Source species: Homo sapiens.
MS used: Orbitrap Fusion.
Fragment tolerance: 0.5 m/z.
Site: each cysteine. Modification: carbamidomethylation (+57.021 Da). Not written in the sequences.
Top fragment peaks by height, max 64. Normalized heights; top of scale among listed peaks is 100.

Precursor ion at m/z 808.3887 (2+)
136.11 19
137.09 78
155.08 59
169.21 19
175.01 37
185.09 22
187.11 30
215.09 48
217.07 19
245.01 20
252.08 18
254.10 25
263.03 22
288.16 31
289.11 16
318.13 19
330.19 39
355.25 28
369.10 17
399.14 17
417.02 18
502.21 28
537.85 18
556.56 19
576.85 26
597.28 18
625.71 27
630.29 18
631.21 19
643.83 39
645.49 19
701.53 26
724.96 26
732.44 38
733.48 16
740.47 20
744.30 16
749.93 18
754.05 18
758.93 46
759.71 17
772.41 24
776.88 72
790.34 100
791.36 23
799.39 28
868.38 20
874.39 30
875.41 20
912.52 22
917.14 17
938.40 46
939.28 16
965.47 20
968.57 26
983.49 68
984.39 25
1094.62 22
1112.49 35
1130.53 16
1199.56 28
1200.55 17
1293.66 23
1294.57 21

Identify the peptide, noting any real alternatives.
VDDSSEDK(+8.01)TEFTVK(+8.01)
Reliability: firm, 99%

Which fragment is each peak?
137.09: y1-H2O, 983.49: y8, 155.08: y1, 215.09: b2, 758.93: y13++, 643.83: y11++, 330.19: b3, 732.44: y6, 1112.49: y9, 187.11: a2, 1199.56: y10, 355.25: y3, 502.21: y4, 799.39: prec-H2O++, 701.53: y12++, 254.10: y2, 984.39: y8 iso1, 965.47: y8-H2O, 868.38: y7, 631.21: y5, 417.02: b4, 1200.55: y10 iso1, 399.14: b4-H2O, 733.48: y6 iso1

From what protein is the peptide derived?
Alanine--tRNA ligase, cytoplasmic (AARS1, P49588), residues 551 to 564.